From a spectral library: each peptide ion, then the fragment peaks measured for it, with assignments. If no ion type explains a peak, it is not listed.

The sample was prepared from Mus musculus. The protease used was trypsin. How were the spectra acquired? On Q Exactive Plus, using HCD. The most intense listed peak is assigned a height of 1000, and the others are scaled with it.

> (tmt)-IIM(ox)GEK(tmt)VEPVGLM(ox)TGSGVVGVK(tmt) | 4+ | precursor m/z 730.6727
157.0962 / 56 "int(VG)"
159.0758 / 52 "int(TG)"
230.1690 / 866 "whole tag"
231.0785 / 56 "int(M(ox)T-18)"
249.0890 / 59 "int(M(ox)T)"
254.1485 / 92 "int(PVG)"
315.2576 / 94 "a1"
343.2522 / 197 "b1"
376.2736 / 820 "y1"
428.3415 / 44 "a2"
456.3358 / 79 "b2"
475.3417 / 279 "y2"
532.3629 / 1000 "y3"
573.8486 / 143 "b6^2"
623.3821 / 130 "b7^2"
631.4305 / 679 "y4"
687.9030 / 466 "b8^2"
736.4315 / 55 "b9^2"
785.9631 / 219 "b10^2"
787.5242 / 71 "y6"
814.4741 / 363 "b11^2"
857.5190 / 69 "y7-17"
871.0149 / 298 "b12^2"
944.5316 / 107 "b13^2"
Probability: 99%